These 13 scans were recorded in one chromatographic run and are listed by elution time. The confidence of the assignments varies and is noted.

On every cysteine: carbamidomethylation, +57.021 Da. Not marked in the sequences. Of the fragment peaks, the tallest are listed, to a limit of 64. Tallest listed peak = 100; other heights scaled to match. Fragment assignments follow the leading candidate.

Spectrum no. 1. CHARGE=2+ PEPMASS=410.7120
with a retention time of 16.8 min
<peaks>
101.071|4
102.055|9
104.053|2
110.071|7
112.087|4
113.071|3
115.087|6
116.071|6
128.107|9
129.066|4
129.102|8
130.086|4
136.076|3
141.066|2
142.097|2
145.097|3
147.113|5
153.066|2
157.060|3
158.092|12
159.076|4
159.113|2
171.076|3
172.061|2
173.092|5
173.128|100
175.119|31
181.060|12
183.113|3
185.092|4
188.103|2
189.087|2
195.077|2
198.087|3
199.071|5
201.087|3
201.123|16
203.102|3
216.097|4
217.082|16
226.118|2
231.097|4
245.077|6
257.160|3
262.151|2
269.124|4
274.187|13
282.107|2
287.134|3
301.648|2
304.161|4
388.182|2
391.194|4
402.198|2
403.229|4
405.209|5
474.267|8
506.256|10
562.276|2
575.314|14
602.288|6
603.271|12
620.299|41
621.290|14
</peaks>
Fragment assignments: 175.12 -> y1 +R, 304.16 -> y2 +E, 405.21 -> y3 +T, 506.26 -> y4 +T, 620.30 -> y5 +N, 201.12 -> b2 +SL, 158.09 -> y1-17, 287.13 -> y2-17, 388.18 -> y3-17, 602.29 -> y5-18, 603.27 -> y5-17, 301.65 -> y5-18(2+), 183.11 -> b2-18, 173.13 -> a2, 402.20 -> precursor-17(2+), 185.09 -> internal TT-18, 188.10 -> internal NT-28, 198.09 -> internal NT-18, 203.10 -> internal TT, 216.10 -> internal NT, 231.10 -> internal TE, 102.06 -> imm E, 112.09 -> imm R-17
Proposed peptide: SLNTTER [highly likely, 90%]
Modifications: none
Error: +1.0 ppm
Matched intensity: 58%
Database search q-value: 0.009
Precursor neutral mass: 819.409 Da
Stretches of unproven order: S1-L2

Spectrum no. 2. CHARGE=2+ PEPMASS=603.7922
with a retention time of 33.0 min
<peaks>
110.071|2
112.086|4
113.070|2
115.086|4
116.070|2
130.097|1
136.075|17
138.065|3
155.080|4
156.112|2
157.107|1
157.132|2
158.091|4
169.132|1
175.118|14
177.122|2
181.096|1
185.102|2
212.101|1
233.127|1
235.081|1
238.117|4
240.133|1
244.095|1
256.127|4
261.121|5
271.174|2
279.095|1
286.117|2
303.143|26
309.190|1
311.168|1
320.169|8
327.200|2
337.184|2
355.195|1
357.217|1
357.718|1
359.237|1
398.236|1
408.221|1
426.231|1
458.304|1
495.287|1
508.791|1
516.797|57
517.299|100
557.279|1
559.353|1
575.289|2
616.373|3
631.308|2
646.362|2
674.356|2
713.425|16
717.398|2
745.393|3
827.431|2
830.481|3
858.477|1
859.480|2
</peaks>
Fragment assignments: 175.12 -> y1 +R, 631.31 -> y6, 827.43 -> y8 +PV, 279.10 -> b2 +YD, 157.11 -> y1-18, 158.09 -> y1-17, 112.09 -> imm R-17, 136.08 -> imm Y
Proposed peptide: YDTPVNASPSR [less likely, 25%]
Precursor neutral mass: 1205.570 Da

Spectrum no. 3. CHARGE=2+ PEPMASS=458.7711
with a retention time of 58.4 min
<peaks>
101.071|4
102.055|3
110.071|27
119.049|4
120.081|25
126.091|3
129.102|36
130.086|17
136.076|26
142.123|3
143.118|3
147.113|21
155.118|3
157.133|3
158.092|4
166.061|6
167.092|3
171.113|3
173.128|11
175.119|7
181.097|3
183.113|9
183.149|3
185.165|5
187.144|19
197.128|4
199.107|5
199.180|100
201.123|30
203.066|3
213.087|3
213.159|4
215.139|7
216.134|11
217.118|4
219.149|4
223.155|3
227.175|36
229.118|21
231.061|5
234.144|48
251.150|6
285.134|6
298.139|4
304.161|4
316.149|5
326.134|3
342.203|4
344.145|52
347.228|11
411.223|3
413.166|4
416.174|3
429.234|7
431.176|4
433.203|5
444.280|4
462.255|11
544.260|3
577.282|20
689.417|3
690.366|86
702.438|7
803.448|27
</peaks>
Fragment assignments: 147.11 -> y1 +K, 234.14 -> y2 +S, 347.23 -> y3 +I, 462.26 -> y4 +D, 577.28 -> y5 +D, 690.37 -> y6 +L, 803.45 -> y7 +L, 227.18 -> b2 +IL, 129.10 -> y1-18, 130.09 -> y1-17, 216.13 -> y2-18, 217.12 -> y2-17, 199.18 -> a2, 173.13 -> internal IS-28, 183.11 -> internal IS-18, 201.12 -> internal IS, 203.07 -> internal DD-28, 229.12 -> internal LD, 231.06 -> internal DD, 298.14 -> internal DIS-18, 316.15 -> internal DIS, 342.20 -> internal LLD, 344.15 -> internal LDD, 431.18 -> internal DDIS
Proposed peptide: ILLDDISK [almost certain, 99%]
Modifications: none
Error: -0.1 ppm
Matched intensity: 70%
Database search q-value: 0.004
Precursor neutral mass: 915.528 Da
Stretches of unproven order: none

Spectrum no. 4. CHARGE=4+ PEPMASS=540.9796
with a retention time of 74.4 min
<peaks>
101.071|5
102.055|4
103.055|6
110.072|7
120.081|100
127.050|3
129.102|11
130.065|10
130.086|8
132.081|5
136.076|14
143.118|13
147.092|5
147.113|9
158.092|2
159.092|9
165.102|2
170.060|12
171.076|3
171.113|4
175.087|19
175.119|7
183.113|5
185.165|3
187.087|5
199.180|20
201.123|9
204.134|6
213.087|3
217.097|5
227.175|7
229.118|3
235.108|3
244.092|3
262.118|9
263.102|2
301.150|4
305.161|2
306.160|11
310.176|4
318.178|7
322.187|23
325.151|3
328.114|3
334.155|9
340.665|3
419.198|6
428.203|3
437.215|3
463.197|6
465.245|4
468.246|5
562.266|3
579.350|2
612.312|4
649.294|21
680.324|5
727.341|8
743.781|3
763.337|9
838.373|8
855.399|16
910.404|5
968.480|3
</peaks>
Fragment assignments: no ion series assigned
Proposed peptide: none found
Precursor neutral mass: 2159.889 Da
Seems to contain ions of: LLQDFFNGK (2+, m/z 541.29): 147.11 -> y1, 204.13 -> y2, 227.18 -> b2, 318.18 -> y3, 465.25 -> y4, 612.31 -> y5, 727.34 -> y6, 855.40 -> y7, 968.48 -> y8

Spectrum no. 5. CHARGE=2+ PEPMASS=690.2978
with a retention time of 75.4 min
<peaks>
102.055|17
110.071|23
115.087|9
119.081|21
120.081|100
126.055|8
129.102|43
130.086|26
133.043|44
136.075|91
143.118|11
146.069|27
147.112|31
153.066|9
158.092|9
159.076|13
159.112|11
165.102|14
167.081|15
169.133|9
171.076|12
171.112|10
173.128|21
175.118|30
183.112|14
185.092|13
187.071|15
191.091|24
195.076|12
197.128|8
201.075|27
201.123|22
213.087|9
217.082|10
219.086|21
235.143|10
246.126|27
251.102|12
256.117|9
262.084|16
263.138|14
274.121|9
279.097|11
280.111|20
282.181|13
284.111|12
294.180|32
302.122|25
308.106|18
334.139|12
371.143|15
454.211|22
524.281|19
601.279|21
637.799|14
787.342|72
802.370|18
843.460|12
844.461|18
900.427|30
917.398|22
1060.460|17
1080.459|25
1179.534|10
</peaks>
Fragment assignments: no ion series assigned
Proposed peptide: no reliable match
Precursor neutral mass: 1378.581 Da

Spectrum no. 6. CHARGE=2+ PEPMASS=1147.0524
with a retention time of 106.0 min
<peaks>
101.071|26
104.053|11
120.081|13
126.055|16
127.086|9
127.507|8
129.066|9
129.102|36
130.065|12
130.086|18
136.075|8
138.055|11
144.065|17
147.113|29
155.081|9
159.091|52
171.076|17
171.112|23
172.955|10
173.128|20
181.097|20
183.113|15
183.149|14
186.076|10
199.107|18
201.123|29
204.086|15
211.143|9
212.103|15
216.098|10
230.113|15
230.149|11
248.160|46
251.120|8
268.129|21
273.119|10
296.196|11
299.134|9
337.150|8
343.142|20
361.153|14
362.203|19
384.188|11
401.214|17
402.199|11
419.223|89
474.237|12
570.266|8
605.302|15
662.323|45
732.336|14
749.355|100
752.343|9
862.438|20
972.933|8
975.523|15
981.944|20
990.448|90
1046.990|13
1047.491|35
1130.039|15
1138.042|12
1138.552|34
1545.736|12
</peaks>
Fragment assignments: no ion series assigned
Proposed peptide: no peptide assigned
Precursor neutral mass: 2292.090 Da

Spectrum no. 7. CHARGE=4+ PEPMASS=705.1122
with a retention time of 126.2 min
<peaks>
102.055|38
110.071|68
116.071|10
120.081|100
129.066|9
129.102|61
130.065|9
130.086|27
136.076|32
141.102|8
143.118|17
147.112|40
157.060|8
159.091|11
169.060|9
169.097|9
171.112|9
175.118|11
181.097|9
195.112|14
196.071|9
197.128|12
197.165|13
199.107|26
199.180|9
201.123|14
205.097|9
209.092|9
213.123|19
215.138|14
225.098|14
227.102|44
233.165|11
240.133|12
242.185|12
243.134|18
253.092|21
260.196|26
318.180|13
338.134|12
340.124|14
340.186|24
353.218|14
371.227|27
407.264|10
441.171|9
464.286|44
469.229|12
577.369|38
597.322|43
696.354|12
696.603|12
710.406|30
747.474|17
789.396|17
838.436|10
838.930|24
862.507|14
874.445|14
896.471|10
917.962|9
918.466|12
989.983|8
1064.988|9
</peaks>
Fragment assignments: no ion series assigned
Proposed peptide: none found
Precursor neutral mass: 2816.420 Da

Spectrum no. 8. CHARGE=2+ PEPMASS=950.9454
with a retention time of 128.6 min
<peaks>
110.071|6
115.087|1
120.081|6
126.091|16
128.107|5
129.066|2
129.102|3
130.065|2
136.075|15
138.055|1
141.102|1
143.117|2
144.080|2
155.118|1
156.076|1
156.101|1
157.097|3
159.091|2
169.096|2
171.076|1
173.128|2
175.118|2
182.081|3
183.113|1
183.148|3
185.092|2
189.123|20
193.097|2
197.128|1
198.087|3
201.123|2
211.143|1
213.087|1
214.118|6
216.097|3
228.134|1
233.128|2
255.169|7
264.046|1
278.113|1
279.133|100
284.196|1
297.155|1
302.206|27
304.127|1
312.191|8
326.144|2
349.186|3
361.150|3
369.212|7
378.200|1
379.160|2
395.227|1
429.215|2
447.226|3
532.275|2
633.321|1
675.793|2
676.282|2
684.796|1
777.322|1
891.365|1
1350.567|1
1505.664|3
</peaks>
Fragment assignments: no ion series assigned
Proposed peptide: none found
Precursor neutral mass: 1899.876 Da

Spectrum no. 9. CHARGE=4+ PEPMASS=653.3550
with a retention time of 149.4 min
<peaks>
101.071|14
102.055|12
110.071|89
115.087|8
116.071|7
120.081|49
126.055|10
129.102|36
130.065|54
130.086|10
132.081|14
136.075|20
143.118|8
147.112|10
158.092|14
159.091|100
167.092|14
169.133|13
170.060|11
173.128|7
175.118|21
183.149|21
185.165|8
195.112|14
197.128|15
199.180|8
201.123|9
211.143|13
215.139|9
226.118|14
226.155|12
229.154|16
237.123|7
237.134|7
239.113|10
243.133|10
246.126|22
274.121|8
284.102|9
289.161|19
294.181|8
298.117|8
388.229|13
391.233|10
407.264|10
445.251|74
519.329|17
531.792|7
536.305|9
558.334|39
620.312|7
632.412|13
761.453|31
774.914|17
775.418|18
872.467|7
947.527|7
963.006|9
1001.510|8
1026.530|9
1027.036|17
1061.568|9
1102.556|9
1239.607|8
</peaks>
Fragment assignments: no ion series assigned
Proposed peptide: unidentified
Precursor neutral mass: 2609.391 Da
Seems to contain ions of: KPPPVLEWNPLVHTEWQLGVGGR (4+, m/z 653.11): 175.12 -> y1, 226.16 -> b2, 289.16 -> y3, 388.23 -> y4, 445.25 -> y5, 519.33 -> b5, 558.33 -> y6, 632.41 -> b6, 761.45 -> b7, 1001.51 -> y9

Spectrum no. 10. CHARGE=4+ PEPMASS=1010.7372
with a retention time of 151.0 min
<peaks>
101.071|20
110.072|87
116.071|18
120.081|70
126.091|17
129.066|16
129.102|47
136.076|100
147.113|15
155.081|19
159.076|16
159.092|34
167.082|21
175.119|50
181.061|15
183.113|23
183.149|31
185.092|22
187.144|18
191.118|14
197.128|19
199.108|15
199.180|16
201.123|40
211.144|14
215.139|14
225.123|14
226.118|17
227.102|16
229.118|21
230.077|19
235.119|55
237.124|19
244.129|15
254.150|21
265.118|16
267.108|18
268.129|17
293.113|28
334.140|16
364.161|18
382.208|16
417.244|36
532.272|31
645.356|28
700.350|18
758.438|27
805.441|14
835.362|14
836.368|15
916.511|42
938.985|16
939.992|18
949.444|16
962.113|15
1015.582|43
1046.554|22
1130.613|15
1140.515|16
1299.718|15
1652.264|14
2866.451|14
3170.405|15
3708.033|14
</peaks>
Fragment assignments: 175.12 -> y1 +R, 417.24 -> y3 +LE, 532.27 -> y4 +D, 645.36 -> y5 +I, 758.44 -> y6 +L, 916.51 -> y8 +GT, 938.99 -> y16(2+), 244.13 -> b2 +KD, 700.35 -> b6, 226.12 -> b2-18, 227.10 -> b2-17, 230.08 -> internal GGD, 364.16 -> internal PHE, 101.07 -> imm Q, 110.07 -> imm H, 136.08 -> imm Y
Proposed peptide: KDDIEVNDDVGGDDTYEVLAPHELNQLEGTLIDLER [highly likely, 90%]
Modifications: none
Error: +0.4 ppm
Matched intensity: 35%
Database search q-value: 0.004
Precursor neutral mass: 4038.920 Da
Stretches of unproven order: K1-D2, D3-V6, N7-A20, P21-E28, G29-T30, L34-E35

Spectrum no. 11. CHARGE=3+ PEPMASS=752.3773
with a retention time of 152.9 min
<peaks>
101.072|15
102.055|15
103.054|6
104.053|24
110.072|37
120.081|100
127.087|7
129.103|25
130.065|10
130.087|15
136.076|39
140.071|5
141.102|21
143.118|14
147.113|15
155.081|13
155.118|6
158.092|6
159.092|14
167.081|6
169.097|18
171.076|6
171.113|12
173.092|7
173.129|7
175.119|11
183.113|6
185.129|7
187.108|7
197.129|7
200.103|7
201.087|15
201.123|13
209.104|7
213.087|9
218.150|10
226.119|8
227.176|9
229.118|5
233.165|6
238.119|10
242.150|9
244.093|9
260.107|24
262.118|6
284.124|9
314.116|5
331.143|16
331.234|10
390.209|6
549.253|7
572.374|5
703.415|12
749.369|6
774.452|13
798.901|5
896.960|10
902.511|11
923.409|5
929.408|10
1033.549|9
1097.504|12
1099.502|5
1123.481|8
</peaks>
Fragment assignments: 147.11 -> y1 +K, 218.15 -> y2 +A, 331.23 -> y3 +L, 572.37 -> y5 +QI, 703.42 -> y6 +M, 774.45 -> y7 +A, 902.51 -> y8 +Q, 1033.55 -> y9 +M, 923.41 -> b9, 1123.48 -> b11 +AE, 129.10 -> y1-18, 130.09 -> y1-17, 201.12 -> y2-17, 171.08 -> b2-18, 331.14 -> internal MQA, 101.07 -> imm Q, 102.06 -> imm E, 104.05 -> imm M, 120.08 -> imm F
Proposed peptide: TSGFNETSVAEVMQAMQILAK [highly likely, 90%]
Modifications: none
Error: +5.6 ppm
Matched intensity: 41%
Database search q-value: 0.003
Precursor neutral mass: 2254.110 Da
Stretches of unproven order: T1-V9, A10-E11, Q17-I18

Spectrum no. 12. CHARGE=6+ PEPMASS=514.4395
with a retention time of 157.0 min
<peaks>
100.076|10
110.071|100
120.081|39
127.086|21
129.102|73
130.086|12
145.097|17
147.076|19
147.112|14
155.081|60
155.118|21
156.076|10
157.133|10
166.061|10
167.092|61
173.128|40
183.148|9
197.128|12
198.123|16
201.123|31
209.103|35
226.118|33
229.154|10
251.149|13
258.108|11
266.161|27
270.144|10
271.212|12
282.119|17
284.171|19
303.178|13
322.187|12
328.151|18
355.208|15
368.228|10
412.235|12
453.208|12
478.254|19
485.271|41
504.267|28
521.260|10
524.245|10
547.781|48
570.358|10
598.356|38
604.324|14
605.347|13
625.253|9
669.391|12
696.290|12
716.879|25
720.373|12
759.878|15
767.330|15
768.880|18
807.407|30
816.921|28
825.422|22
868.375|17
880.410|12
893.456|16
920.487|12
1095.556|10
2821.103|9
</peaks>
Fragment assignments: no ion series assigned
Proposed peptide: unidentified
Precursor neutral mass: 3080.593 Da

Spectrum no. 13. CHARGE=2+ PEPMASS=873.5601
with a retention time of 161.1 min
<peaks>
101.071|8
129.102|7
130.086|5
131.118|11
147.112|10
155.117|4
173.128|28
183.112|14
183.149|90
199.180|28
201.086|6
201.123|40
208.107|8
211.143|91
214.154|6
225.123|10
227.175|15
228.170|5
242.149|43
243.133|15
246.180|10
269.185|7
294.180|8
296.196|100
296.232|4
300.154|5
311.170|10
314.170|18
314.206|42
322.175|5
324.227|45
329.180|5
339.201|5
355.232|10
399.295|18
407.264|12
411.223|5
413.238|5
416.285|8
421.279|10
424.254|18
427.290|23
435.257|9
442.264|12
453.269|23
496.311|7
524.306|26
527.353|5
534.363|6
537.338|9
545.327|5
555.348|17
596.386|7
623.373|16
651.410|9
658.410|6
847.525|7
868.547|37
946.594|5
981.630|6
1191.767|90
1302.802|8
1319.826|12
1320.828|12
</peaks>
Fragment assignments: no ion series assigned
Proposed peptide: no reliable match
Precursor neutral mass: 1745.106 Da

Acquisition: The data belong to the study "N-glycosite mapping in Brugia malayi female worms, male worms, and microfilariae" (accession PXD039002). The origin of the sample is Brugia malayi. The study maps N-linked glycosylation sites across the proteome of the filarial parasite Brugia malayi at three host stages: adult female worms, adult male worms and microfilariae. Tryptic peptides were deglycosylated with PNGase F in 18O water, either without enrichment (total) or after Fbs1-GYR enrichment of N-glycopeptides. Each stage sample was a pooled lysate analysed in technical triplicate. Sample details: material: microfilariae; time: microfilariae; treatment: PNGase F deglycosylation in 18O water; extract: total tryptic peptides (no enrichment). Proteins were subjected to digestion with trypsin. Measured on Q Exactive (HCD).